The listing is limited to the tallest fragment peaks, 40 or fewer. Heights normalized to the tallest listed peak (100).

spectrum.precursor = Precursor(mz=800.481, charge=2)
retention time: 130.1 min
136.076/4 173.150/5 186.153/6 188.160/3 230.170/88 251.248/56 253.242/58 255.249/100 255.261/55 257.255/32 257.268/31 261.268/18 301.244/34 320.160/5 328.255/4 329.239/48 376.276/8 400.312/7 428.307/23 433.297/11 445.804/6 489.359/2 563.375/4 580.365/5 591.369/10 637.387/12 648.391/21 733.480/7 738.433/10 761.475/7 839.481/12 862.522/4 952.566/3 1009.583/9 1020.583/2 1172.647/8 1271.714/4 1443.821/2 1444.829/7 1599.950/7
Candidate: (tmt)-VVYGITTGFGK(tmt) (prob. 99%)
Modified residues: a TMT 6/10/11-plex tag on the N-terminus and a TMT 6/10/11-plex tag on K11; Molecular formula: C70[13C]8H124N14[15N]2O19; Intensity explained: 48%; From protein: Histidine ammonia-lyase (A0A3Q2DZE0); Species: Cyprinodon variegatus; Measured neutral mass: 1598.947 Da; Order not fixed by the main ion series: none
What each peak is:
* 376.276 = y1
* 433.297 = y2
* 580.365 = y3
* 637.387 = y4
* 738.433 = y5
* 839.481 = y6
* 952.566 = y7
* 1009.583 = y8
* 1172.647 = y9
* 1271.714 = y10
* 329.239 = b1
* 428.307 = b2
* 591.369 = b3
* 648.391 = b4
* 761.475 = b5
* 862.522 = b6
* 1020.583 = b8
* 301.244 = a1
* 400.312 = a2
* 563.375 = a3
* 733.480 = a5
* 1599.950 = parent
* 320.160 = internal-VYG
* 136.076 = Imm-Y
* 230.170 = tag ion

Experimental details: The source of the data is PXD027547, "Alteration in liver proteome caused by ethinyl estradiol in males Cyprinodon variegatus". The sample comes from Cyprinodon variegatus. Sample conditions: run type: fraction series; material: liver; sex: male; TMT mix: 5 ethinyl estradiol 100 ng/L pools and 5 solvent control (DMSO) pools; time: 7 days exposure. The protease here was trypsin. MS instrument: LTQ Orbitrap Elite.